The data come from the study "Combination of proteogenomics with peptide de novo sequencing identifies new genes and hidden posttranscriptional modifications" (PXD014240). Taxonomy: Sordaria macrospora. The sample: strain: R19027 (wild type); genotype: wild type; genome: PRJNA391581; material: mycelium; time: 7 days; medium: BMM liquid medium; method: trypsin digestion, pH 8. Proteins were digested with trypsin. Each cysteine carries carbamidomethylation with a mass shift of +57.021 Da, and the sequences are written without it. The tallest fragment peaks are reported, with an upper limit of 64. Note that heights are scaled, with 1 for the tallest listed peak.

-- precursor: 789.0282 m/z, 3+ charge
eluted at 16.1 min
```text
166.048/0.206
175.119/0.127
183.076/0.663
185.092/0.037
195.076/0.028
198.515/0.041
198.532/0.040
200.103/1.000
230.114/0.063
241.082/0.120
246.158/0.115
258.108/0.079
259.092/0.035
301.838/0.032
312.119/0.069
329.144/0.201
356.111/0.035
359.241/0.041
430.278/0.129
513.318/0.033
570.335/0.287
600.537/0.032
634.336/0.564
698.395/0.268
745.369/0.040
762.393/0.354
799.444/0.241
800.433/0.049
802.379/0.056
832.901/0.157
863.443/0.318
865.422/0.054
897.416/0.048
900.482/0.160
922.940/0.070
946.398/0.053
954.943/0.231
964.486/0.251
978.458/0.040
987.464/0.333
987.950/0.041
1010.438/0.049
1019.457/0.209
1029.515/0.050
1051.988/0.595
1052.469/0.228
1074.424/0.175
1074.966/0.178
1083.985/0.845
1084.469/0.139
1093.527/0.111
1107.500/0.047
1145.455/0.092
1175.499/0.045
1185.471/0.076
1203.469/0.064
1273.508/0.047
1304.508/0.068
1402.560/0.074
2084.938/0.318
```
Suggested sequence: AQEEDETRGQQETTQGM[Oxidation]ALAR
ID confidence: 99%
Modifications: oxidation on M17; Formula: C92H153N31O40S; Calculated monoisotopic mass: 2364.0612 Da; Precursor error: +0.7 ppm; Backbone bonds with an ion: 11 of 20; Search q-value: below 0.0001; Species: Sordaria macrospora
Assignments: y1 175.12 | y2 246.16 | y3 359.24 | y4 430.28 | y6 634.34 | y7 762.39 | y8 863.44 | y9 964.49 | y10 1093.53 | b2 200.10 | b3 329.14 | y5-CH4SO 513.32 | y6-CH4SO 570.34 | y7-CH4SO 698.40 | y7-NH3 745.37 | y8-CH4SO 799.44 | y19-NH3++ 1074.97 | b2-NH3 183.08 | b3-NH3 312.12 | int TQ 230.11 | int EE-H2O 241.08 | int QE 258.11 | int EE 259.09